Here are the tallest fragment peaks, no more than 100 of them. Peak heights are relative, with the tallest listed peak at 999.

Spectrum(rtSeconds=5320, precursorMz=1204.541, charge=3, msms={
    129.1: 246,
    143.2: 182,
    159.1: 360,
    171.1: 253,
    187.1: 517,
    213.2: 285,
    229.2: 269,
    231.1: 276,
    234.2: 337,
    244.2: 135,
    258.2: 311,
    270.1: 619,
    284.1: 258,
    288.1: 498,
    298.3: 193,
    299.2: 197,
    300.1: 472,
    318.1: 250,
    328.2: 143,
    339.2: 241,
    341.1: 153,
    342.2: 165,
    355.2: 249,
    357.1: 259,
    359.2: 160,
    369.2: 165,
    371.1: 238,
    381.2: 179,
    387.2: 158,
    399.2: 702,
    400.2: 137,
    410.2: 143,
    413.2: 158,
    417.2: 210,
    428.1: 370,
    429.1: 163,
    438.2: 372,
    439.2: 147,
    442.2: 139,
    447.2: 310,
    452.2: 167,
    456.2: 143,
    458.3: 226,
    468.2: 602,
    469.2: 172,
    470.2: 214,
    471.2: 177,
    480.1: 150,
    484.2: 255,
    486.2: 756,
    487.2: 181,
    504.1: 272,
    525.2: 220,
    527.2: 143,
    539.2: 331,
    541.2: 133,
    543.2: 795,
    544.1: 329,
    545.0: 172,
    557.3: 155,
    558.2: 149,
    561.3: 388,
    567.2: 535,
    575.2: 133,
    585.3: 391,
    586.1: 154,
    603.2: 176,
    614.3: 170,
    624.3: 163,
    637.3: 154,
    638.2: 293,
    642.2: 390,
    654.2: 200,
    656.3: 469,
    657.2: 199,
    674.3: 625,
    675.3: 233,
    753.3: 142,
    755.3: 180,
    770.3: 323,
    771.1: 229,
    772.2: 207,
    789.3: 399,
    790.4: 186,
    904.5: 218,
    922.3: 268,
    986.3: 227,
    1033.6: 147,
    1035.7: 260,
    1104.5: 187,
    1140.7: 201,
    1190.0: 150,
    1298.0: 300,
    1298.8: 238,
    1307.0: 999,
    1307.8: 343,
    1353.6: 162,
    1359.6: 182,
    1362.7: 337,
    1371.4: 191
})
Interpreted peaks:
234.2  y2 +SK
447.2  y4 +NV
561.3  y5 +N
789.3  y7 +DI
904.5  y8 +D
1033.6  y9 +E
1104.5  y10 +A
1307.0  y23^2+
187.1  b2 +DA
288.1  b3 +T
417.2  b4 +E
504.1  b5 +S
603.2  b6 +V
1190.0  b22^2+
129.1  y1-H2O
1359.6  y13-H3PO4
270.1  b3-H2O
486.2  b5-H2O
585.3  b6-H2O
656.3  b7-H2O
159.1  a2
674.3  b7 or y6
487.2  b5-H2O isotope
586.1  b6-H2O isotope
657.2  b7-H2O isotope
790.4  y7 isotope
Top hit: DATESVAVEPSNEDVKPEEKGS[Phospho]EAEDDINNVSK (0.75) / DATESVAVEPS[Phospho]NEDVKPEEKGSEAEDDINNVSK (0.25)
Same sequence; the site is what is uncertain.
Taxon: Saccharomyces cerevisiae; Measured neutral mass: 3610.601 Da

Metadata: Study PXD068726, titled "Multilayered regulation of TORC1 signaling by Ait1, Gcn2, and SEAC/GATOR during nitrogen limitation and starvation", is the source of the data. Species of origin: Saccharomyces cerevisiae. Protease for the digest: trypsin. Source instrument: Orbitrap Fusion Lumos. Fragment m/z values are accurate only to about 0.5.